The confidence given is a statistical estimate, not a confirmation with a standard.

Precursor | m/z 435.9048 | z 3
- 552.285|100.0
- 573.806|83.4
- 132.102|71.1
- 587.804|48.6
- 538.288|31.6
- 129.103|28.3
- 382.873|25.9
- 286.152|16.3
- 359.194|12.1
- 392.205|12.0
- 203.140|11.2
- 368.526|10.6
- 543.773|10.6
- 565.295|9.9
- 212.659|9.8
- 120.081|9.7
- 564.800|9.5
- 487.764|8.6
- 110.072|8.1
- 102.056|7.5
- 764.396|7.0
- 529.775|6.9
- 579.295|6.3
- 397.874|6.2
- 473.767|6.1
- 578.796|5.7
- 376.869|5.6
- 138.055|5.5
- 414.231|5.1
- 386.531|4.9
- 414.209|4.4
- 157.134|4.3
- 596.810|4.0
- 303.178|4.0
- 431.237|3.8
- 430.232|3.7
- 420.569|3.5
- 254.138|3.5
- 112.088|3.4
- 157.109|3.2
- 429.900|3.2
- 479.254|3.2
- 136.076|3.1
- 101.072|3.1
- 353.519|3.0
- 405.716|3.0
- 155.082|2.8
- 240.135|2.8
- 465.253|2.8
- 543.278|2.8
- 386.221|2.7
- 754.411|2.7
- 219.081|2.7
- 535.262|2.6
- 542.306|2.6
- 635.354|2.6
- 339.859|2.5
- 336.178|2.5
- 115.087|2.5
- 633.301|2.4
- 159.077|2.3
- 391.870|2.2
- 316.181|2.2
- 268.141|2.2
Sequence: REQKERFEAL (0.99)
PTMs: none; Elemental formula: C56H92N18O18; Monoisotopic mass: 1304.6837 Da; Error: +6.8 ppm; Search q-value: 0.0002; Taxon: Homo sapiens; Precursor neutral mass: 1304.693 Da
Annotated peaks: Imm-Q = 101.072, Imm-E = 102.056, Imm-R-NH3 = 112.088, Imm-F = 120.081, y1 = 132.102, y2 = 203.140, b2-H2O = 268.141, b2 = 286.152, b5^2 = 336.178, a3 = 386.221, b6-NH3^2 = 405.716, b3 = 414.209, b6^2 = 414.231, parent-H2O^3 = 429.900, parent-NH3^3 = 430.232, y4 = 479.254, b7^2 = 487.764, b4 = 542.306, b8-H2O^2 = 543.278, b8-NH3^2 = 543.773, b8^2 = 552.285, b9-H2O^2 = 578.796, b9-NH3^2 = 579.295, b9^2 = 587.804, y5 = 635.354, y6 = 764.396

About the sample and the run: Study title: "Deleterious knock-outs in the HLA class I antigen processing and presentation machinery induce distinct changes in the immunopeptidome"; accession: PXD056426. Organism of origin: Homo sapiens. Sample conditions: strain: HAP1; material: cultured cells; extract: HLA class I immunopeptides (W6/32 immunoprecipitation). No protease was used to prepare these peptides. MS/MS on Q Exactive HF, fragmentation by HCD.